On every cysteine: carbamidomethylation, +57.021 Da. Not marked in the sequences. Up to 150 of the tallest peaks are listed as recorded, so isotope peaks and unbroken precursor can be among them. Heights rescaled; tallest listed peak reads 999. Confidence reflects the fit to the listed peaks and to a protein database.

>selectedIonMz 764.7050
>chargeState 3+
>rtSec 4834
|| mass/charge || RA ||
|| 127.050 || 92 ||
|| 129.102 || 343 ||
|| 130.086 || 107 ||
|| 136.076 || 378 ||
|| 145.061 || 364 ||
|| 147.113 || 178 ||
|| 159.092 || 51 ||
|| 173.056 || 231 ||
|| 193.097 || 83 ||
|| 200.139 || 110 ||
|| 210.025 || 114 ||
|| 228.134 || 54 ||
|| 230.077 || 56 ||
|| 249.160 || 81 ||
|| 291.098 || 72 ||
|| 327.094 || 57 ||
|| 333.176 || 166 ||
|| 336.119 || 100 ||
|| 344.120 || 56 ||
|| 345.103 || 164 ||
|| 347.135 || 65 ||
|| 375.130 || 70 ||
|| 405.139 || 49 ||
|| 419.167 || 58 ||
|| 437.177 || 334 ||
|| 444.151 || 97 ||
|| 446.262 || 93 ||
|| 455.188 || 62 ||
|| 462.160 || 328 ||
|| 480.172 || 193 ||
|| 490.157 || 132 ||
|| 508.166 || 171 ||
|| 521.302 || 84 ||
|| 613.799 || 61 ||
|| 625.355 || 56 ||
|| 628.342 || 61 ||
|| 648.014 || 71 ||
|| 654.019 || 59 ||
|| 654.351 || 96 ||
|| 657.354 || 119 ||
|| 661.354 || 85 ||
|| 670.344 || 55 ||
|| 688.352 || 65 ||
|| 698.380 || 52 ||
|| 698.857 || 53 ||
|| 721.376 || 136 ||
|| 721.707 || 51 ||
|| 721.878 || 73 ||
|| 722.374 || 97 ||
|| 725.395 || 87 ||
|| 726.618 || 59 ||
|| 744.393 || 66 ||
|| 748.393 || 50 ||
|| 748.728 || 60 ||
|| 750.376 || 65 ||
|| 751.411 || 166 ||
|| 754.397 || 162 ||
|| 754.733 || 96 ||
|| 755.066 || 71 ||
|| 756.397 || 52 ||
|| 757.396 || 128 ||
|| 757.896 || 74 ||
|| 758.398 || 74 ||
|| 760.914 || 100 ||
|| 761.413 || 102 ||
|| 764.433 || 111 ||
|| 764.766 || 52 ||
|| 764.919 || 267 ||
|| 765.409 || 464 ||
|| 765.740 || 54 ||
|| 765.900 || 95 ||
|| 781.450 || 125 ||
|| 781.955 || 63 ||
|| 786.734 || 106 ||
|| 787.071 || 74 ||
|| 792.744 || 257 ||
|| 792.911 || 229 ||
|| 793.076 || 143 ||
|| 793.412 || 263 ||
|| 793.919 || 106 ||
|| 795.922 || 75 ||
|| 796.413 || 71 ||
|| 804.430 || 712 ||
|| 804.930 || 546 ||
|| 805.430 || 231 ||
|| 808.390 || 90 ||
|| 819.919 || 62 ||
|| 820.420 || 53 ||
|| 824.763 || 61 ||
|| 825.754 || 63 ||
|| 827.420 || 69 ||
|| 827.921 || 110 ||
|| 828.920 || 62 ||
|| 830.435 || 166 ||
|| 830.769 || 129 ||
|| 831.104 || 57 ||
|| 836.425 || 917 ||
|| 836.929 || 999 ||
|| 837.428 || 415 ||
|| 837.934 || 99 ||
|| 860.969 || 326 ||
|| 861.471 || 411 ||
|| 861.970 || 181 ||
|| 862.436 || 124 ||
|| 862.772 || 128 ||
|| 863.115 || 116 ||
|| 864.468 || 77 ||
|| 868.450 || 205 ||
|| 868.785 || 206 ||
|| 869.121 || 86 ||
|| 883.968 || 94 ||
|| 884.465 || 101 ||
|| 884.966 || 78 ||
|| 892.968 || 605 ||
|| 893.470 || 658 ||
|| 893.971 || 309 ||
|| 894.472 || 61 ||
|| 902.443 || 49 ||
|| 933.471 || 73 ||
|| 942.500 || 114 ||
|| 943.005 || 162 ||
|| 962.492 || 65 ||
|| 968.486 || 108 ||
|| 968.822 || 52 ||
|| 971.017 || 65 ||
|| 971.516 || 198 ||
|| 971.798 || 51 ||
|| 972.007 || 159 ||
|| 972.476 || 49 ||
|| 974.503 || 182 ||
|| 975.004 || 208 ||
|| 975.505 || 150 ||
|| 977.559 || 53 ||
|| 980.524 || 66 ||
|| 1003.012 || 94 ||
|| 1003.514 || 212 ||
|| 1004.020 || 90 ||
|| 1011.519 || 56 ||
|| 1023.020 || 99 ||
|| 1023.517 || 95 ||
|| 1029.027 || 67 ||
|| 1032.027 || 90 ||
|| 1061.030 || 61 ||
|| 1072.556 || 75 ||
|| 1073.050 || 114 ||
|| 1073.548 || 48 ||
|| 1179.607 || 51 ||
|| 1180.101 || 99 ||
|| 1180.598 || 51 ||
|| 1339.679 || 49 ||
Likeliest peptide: DGN[+0.9840]GYISAAELRHVM[+15.9949]TNLGEK
Assignment confidence: 0.95
Mods: deamidation on N3 and oxidation on M15; Error: +3.5 ppm; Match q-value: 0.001; Residues whose order the peaks leave open: D1-G2, A9-E10, L11-V14, T16-N17, G19-E20
Explained peaks: 836.929 y15++ isotope, 836.425 y15++, 804.430 y15-CH4SO++, 893.470 y16++ isotope, 892.968 y16++, 804.930 y15-CH4SO++ isotope, 837.428 y15++ 2nd isotope, 861.471 y16-CH4SO++ isotope, 136.076 imm(Y), 145.061 a2, 129.102 y1-H2O, 860.969 y16-CH4SO++, 893.971 y16++ 2nd isotope, 793.412 y14++ isotope, 173.056 b2, 805.430 y15-CH4SO++ 2nd isotope, 792.911 y14++, 1003.514 y18++ isotope, 975.004 y17++ isotope, 480.172 a5, 974.503 y17++, 861.970 y16-CH4SO++ 2nd isotope, 147.113 y1, 508.166 b5, 333.176 y3, 345.103 b4, 943.005 y17-CH4SO++ isotope, 975.505 y17++ 2nd isotope, 490.157 b5-H2O, 757.396 y13++, 657.354 y11++, 942.500 y17-CH4SO++, 827.921 y15-NH3++, 130.086 y1-NH3, 793.919 y14++ 2nd isotope, 761.413 y14-CH4SO++ isotope, 884.465 y16-H2O++ isotope, 760.914 y14-CH4SO++, 336.119 N[+0.9840]GY internal, 837.934 y15++ 3rd isotope, 883.968 y16-H2O++, 1003.012 y18++, 446.262 y4, 808.390 y7, 1004.020 y18++ 2nd isotope, 725.395 y13-CH4SO++, 661.354 y6, 884.966 y16-H2O++ 2nd isotope, 757.896 y13++ isotope, 758.398 y13++ 2nd isotope, 827.420 y15-H2O++, 744.393 y7-CH4SO, 971.017 y18-CH4SO++, 894.472 y16++ 3rd isotope, 327.094 b4-H2O, 625.355 y11-CH4SO++, 230.077 GN[+0.9840]G internal, 748.393 y13-H2O++

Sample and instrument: Enzymatic digestion was performed using trypsin. Instrument and fragmentation method: Orbitrap Exploris 480, HCD.